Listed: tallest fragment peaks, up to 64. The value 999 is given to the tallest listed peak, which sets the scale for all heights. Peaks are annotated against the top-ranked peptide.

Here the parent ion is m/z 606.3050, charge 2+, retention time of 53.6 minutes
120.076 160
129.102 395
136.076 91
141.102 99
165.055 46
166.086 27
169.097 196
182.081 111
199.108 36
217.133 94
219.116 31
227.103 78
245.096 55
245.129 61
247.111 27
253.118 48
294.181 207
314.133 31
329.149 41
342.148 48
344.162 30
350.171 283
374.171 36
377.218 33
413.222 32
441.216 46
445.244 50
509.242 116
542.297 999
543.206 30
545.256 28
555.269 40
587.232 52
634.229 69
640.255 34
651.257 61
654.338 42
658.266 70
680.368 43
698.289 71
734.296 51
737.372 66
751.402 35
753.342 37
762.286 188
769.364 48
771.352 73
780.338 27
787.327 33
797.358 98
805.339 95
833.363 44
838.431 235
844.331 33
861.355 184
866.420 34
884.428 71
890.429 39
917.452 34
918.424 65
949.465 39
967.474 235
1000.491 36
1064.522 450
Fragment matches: 166.086 = y1 | 294.181 = y2 | 680.368 = y6 | 751.402 = y7 | 838.431 = y8 | 967.474 = y9 | 1064.522 = y10 | 245.129 = b2 | 374.171 = b3 | 734.296 = b7 | 805.339 = b8 | 918.424 = b9 | 949.465 = y9-H2O | 787.327 = b8-H2O | 217.133 = a2 | 890.429 = a9 | 314.133 = int PES | 587.232 = int PESASD
Ranked matches:
1. FPESASDAIKF [0.99]
Chemical formula: C56H82N12O18
Calculated mass: 1210.5870 Da
Precursor mass error: +7.0 ppm
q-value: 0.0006
From protein: Nucleolar protein 14 (NOP14, P78316)
Residues: 509-519
Organism: Homo sapiens
Order not fixed by the main ion series: S6-D7

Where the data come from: The sample was obtained from Homo sapiens. Conditions of this sample: strain: C1R.B*35:01; material: B-lymphoblastoid cells; genotype: transfected with HLA-B*35:01; treatment: uninfected; extract: HLA class I peptides immunopurified with W6/32 antibody; fraction: pool 3. The peptides under study were measured in the absence of a protease digestion step. The spectra were recorded on Q Exactive.